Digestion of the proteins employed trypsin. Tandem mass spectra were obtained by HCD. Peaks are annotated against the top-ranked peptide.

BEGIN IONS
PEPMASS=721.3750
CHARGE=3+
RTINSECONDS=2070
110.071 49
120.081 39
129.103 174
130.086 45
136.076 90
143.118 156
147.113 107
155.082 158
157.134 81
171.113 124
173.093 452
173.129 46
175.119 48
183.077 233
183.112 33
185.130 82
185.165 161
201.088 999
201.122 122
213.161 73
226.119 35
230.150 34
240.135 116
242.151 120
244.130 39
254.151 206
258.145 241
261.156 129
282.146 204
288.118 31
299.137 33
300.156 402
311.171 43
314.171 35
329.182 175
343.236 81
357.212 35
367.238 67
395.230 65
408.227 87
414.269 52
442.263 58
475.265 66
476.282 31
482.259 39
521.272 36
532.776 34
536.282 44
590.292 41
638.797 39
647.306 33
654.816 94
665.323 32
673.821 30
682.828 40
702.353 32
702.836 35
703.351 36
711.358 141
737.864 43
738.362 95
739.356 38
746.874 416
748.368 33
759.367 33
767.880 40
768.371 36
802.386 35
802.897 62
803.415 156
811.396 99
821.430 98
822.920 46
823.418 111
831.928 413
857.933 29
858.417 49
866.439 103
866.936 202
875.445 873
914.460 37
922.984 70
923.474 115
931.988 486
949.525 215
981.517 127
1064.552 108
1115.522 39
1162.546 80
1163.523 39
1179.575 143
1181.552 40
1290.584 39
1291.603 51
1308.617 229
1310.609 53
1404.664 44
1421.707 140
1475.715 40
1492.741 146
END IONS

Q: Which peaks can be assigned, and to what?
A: y1 +K = 147.113, y2 +N = 261.156, y3 +F = 408.227, y4 +Q = 536.282, y5 +E = 665.323, y6 +R = 821.430, y7 +K = 949.525, y7++ = 475.265, y8 +D = 1064.552, y8++ = 532.776, y9 +D = 1179.575, y9++ = 590.292, y10 +E = 1308.617, y10++ = 654.816, y11 +L = 1421.707, y11++ = 711.358, y12 +A = 1492.741, y12++ = 746.874, y13++ +I = 803.415, y14++ +G = 831.928, y15++ +S = 875.445, y16++ +L = 931.988, y17++ +V = 981.517, b2 +EA = 201.088, b3 +V = 300.156, y1-H2O = 129.103, y1-NH3 = 130.086, y2-NH3 = 244.130, y9-NH3 = 1162.546, y10-NH3 = 1291.603, y11-H2O++ = 702.353, y11-NH3++ = 702.836, y12-NH3 = 1475.715, y12-H2O++ = 737.864, y12-NH3++ = 738.362, y14-H2O++ = 822.920, y14-NH3++ = 823.418, y15-H2O++ = 866.439, y15-NH3++ = 866.936, y16-H2O++ = 922.984, y16-NH3++ = 923.474, b2-H2O = 183.077, b3-H2O = 282.146, b4-H2O = 395.230, b5-H2O = 482.259, a2 = 173.093, int. AV-CO = 143.118, int. IA-CO = 157.134, int. AV = 171.113, int. LS-CO = 173.129, int. LS-H2O = 183.112, int. IA = 185.130, int. VL-CO = 185.165, int. LS = 201.122, int. VL = 213.161, int. LSG-H2O = 240.135, int. GIA = 242.151, int. LSG = 258.145, int. ALE = 314.171, int. SGIA = 329.182, int. VLSG = 357.212, F immonium = 120.081

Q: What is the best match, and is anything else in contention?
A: {"EAVLSGIALEDDKREQFNK": 0.99}